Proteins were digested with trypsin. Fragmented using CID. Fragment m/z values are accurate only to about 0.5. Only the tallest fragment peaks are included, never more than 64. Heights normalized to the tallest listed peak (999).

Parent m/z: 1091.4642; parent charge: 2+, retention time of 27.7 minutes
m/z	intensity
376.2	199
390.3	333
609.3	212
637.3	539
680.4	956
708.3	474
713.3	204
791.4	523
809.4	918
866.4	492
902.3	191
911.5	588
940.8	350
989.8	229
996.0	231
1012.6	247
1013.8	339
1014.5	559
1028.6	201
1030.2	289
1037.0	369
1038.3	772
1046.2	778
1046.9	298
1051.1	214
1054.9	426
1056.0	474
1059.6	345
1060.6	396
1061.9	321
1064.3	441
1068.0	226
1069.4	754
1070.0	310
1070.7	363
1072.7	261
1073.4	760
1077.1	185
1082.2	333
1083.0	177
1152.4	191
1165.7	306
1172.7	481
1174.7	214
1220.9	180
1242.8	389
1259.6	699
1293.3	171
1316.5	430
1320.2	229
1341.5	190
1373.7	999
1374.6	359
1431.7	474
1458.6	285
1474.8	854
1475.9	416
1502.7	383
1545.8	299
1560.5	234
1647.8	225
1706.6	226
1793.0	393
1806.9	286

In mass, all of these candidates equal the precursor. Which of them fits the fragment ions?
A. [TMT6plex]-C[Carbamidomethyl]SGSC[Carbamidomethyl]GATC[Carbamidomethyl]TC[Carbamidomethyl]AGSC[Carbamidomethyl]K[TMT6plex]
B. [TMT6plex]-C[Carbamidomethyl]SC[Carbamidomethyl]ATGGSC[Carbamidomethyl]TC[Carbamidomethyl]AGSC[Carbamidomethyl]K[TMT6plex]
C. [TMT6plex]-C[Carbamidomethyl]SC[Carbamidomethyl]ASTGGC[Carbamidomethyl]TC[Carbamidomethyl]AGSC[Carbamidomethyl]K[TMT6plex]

It is B, [TMT6plex]-C[Carbamidomethyl]SC[Carbamidomethyl]ATGGSC[Carbamidomethyl]TC[Carbamidomethyl]AGSC[Carbamidomethyl]K[TMT6plex].

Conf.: high, 99%
Explained peaks: y1 = 376.2; b1 = 390.3; a3 = 609.3; b3 = 637.3; y4 = 680.4; b4 = 708.3; b5-18 = 791.4; b5 = 809.4; b6 = 866.4; y6 = 911.5; y7 = 1012.6; parent-18(2+) = 1082.2; b9-18 = 1152.4; y8 = 1172.7; y9 = 1259.6; y10 = 1316.5; y11 = 1373.7; y11 13C = 1374.6; b11 = 1431.7; y12 = 1474.8; y12 13C = 1475.9; b12 = 1502.7; y13 = 1545.8; b15 = 1806.9